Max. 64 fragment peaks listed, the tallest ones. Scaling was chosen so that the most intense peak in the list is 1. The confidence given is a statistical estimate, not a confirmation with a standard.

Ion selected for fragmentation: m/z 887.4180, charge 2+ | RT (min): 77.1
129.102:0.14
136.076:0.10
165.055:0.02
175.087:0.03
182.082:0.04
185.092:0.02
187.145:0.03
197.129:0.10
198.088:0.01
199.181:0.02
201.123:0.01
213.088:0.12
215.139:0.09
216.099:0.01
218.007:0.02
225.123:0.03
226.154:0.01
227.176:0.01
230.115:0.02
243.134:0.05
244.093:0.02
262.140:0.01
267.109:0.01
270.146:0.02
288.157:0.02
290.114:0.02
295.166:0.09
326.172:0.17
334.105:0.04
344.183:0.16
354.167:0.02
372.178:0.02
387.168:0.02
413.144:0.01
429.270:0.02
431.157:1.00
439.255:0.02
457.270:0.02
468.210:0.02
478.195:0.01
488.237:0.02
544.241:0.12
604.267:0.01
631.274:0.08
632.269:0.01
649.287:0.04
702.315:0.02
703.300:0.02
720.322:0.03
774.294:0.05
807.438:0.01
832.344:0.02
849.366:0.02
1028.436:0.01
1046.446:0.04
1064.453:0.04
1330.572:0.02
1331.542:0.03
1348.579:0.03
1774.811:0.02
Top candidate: ELENYAENTQSSLLY
Probability correct: 99%
Close rivals: nothing close
PTMs: none; Molecular formula: C77H116N18O30; Monoisotopic mass: 1772.8105 Da; Mass error: +6.2 ppm; Intensity explained: 31%; Backbone bonds with an ion: 8 of 14; Organism: Homo sapiens; Observed mass: 1772.821 Da
Fragment assignments:
imm(Y) 136.076
y1 182.082
a2 215.139
b2-H2O 225.123
b2 243.134
internal-SSL-H2O 270.146
internal-SSL 288.157
y2 295.166
a3 344.183
b3-H2O 354.167
b3 372.178
b4-H2O 468.210
internal-ENYA 478.195
b5-H2O 631.274
b5 649.287
b6-H2O 702.315
b6-NH3 703.300
b6 720.322
b7-NH3 832.344
b7 849.366
b9-H2O 1046.446
b9 1064.453
b12-H2O 1348.579

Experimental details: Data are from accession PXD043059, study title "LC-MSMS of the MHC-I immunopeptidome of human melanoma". Sample origin: Homo sapiens. Sample details: extract: MHC class I immunoprecipitated peptides. Enzyme field: none; sample not digested. Spectrometer: orbitrap.